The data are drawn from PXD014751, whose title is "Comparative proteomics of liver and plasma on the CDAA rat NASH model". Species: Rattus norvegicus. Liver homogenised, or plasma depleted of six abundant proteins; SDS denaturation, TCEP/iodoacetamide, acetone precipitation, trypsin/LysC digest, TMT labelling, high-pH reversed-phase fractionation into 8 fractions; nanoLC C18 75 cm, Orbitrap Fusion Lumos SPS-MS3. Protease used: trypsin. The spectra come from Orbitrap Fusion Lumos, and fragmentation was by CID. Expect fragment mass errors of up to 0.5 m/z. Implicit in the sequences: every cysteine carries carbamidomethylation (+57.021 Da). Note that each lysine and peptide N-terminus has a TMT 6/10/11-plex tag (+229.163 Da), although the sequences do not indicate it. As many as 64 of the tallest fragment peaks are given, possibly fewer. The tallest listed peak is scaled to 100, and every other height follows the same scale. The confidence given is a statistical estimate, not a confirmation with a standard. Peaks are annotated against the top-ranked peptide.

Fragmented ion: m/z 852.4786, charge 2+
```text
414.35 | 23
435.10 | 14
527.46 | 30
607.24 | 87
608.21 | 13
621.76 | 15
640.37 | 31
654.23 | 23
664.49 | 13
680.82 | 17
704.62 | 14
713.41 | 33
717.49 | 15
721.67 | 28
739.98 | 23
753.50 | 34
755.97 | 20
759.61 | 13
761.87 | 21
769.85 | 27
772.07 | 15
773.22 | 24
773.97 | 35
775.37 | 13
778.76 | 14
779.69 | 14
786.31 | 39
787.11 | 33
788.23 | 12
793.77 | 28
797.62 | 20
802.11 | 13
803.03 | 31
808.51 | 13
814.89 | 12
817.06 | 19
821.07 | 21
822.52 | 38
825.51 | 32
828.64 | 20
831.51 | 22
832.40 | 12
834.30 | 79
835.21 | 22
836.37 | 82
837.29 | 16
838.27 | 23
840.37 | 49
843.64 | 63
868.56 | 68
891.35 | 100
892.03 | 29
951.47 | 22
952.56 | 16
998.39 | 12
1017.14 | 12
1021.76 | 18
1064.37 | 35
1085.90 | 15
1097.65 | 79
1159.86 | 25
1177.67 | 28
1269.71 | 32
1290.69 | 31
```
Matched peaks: 607.24 y5, 836.37 y7, 1097.65 b8, 868.56 b6, 843.64 prec-H2O²⁺, 1064.37 y9, 753.50 b5, 713.41 b11²⁺, 1269.71 b10, 640.37 b4, 1290.69 y11, 527.46 b3, 1177.67 y10, 414.35 b2, 951.47 y8, 837.29 y7 13C, 952.56 y8 13C, 608.21 y5 13C
Sequence: AILILDNDGDRLF
Certainty: 0.99
Mods: only the fixed ones; Matched intensity: 40%; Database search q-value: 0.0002; Taxon: Rattus norvegicus; Peptide ends: one end was not made by the enzyme; Residues whose order the peaks leave open: A1-I2, N7-D8, G9-D10, L12-F13